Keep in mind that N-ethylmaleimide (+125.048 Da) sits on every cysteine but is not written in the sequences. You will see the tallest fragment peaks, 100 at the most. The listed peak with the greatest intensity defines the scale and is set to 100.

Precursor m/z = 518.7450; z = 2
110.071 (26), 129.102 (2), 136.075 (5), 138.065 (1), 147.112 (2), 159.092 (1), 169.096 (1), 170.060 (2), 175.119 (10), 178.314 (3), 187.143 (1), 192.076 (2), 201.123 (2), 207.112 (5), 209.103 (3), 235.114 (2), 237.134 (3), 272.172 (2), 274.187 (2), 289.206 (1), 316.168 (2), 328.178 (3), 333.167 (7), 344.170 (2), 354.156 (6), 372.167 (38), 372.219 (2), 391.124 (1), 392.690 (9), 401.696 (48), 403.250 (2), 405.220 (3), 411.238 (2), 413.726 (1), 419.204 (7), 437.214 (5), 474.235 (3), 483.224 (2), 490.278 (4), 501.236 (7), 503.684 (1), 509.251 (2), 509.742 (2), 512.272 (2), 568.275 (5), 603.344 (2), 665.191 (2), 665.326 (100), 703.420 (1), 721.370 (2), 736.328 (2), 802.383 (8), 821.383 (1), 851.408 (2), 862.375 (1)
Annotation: y1 +R = 175.119; y4 +YTE = 568.275; y5 +P = 665.326; y5 2+ = 333.167; y6 +H = 802.383; y6 2+ = 401.696; y7 2+ +A = 437.214; b3 +YAH = 372.167; b4 2+ +P = 235.114; b7 +YTE = 862.375; y6-H2O 2+ = 392.690; b3-H2O = 354.156; a2 = 207.112; a3 = 344.170; prec-H2O 2+ = 509.742; internal AH = 209.103; H immonium = 110.071; Y immonium = 136.075
Proposed peptide: YAHPYTER, probability 0.98
Mods: none
Formula: C47H65N13O14
Matched intensity: 77%
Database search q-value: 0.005
Cleavage: one end was not made by the enzyme
Order not shown by the fragments: Y5-E7

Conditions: The study's record names Yarrowia lipolytica and Rhodotorula toruloides. The sample: strain: IFO0880; material: cells; method: label-free data-dependent acquisition, Orbitrap Fusion Lumos. Digestion protease: trypsin. Ions fragmented via HCD.